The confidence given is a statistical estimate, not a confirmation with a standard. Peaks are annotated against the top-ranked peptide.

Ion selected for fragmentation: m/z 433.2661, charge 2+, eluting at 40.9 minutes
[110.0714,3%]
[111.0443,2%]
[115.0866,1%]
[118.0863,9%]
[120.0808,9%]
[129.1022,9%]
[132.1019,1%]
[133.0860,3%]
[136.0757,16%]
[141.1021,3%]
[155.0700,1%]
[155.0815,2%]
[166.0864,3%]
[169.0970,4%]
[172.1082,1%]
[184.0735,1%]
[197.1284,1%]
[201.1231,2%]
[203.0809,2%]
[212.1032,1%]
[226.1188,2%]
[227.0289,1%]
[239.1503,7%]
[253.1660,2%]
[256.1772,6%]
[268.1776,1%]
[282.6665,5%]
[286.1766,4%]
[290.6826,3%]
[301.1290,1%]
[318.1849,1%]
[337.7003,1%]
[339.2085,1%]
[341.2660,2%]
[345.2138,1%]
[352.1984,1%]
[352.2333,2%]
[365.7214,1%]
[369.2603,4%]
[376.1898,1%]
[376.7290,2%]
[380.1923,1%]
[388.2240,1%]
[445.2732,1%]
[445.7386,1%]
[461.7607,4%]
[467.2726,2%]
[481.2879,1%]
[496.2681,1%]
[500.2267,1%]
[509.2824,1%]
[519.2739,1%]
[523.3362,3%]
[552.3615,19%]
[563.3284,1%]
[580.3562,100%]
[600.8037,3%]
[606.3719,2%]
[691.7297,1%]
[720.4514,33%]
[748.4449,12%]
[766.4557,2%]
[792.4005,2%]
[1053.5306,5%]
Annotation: 580.3562 = b6 | 720.4514 = a8 | 552.3615 = a6 | 748.4449 = b8 | 118.0863 = y1 | 239.1503 = b2-NH3 | 256.1772 = b2 | 169.0970 = int(PA) | 286.1766 = y3 | 369.2603 = b3 | 523.3362 = b5 | 141.1021 = int(PA-CO) | 290.6826 = b6^2+ | 341.2660 = a3 | 155.0815 = int(PG) | 766.4557 = y8 | 226.1188 = int(GPA) | 253.1660 = b5-H2O^2+ | 352.2333 = b3-NH3 | 380.1923 = int(PGGPA) | 212.1032 = int(PGG) | 563.3284 = b6-NH3 | 365.7214 = b8-H2O^2+ | 339.2085 = b7^2+
Putative peptide: VRIPGGPAV
Confidence in the match: secure, 99%
Competing matches: none
Modifications: none
Formula: C39H68N12O10
Share of listed intensity explained: 69%
Bond coverage: 7 of 8
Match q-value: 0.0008
Source protein: Furin (FURIN, P09958)
Protein positions: 36-44
Species: Homo sapiens
Precursor neutral mass: 864.518 Da
Order not shown by the fragments: P4-G5

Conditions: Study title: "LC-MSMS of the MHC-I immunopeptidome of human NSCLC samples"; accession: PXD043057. Sample: Homo sapiens. The sample: material: lung tumor tissue; clinical group: non-small cell lung carcinoma; extract: MHC class I immunoprecipitation (W6/32), eluted peptides. Protease: none. The measurements were made on orbitrap.